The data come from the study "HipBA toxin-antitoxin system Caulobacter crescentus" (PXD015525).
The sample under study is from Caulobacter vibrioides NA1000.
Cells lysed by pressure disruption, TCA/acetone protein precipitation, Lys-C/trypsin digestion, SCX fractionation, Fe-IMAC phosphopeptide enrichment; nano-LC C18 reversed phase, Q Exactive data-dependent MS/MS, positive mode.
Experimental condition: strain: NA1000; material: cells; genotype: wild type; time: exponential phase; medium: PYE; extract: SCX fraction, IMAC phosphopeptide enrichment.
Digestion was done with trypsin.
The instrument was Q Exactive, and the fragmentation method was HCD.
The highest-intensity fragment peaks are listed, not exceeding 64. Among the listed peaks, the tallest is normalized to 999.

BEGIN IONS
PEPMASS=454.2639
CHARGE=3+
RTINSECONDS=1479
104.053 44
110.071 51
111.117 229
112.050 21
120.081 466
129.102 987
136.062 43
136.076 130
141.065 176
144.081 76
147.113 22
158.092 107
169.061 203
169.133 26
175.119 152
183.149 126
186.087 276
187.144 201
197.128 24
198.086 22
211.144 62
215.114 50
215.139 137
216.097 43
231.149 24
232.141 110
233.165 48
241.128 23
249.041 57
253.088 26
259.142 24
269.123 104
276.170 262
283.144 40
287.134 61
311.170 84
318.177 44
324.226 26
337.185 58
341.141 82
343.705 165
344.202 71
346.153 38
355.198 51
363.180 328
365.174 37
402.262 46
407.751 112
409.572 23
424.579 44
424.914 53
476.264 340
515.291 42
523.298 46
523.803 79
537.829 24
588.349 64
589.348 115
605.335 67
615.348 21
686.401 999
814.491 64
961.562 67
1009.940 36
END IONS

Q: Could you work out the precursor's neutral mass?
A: The calculation (m/z − 1.00728) × 3 returns 1359.770 Da.

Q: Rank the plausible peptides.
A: ANTLFKPIIMGR (confidence 99%)

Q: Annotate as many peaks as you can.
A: {"175.119": "y1", "232.141": "y2", "363.180": "y3", "476.264": "y4", "589.348": "y5", "686.401": "y6", "343.705": "y6^2", "814.491": "y7", "407.751": "y7^2", "961.562": "y8", "537.829": "y9^2", "588.349": "y10^2", "186.087": "b2", "287.134": "b3", "215.114": "y2-NH3", "346.153": "y3-NH3", "169.061": "b2-NH3", "269.123": "b3-H2O", "158.092": "a2", "259.142": "a3", "183.149": "int PI-CO", "187.144": "int TL-CO", "197.128": "int TL-H2O", "198.086": "int NT-H2O", "211.144": "int PI", "215.139": "int TL", "216.097": "int NT", "276.170": "int FK", "324.226": "int PII", "104.053": "immonium M", "120.081": "immonium F"}

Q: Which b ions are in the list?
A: b2 and b3.